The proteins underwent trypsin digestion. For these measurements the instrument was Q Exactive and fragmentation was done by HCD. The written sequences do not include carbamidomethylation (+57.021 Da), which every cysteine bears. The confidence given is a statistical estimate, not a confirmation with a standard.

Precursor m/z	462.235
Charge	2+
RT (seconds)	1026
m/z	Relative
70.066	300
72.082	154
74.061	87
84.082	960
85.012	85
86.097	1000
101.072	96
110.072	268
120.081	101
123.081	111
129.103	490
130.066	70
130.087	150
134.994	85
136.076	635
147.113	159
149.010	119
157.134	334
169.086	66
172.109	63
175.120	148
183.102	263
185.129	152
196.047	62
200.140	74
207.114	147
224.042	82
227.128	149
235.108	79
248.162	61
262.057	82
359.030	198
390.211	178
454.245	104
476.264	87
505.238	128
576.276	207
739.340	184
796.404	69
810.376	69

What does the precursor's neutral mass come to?
Computed: 922.455 Da. Method: (m/z − 1.00728) × 2.

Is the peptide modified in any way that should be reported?
No, none to report.

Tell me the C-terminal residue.
That is arginine (R).

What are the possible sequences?
LAYADQSR
Posterior probability: 0.99

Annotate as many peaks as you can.
175.120: y1
390.211: y3
505.238: y4
576.276: y5
739.340: y6
810.376: y7
185.129: b2
157.134: a2
86.097: immonium L/I
101.072: immonium Q
136.076: immonium Y

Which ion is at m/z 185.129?
It is b2 at m/z 185.129: the first 2 residues (LA), charge 1+.

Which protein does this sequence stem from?
Energy-dependent translational throttle protein EttA (oleB, Q1Q5R4, Kuenenia stuttgartiensis), residues 393 to 400.

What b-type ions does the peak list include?
b2.

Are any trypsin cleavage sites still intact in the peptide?
No site was missed.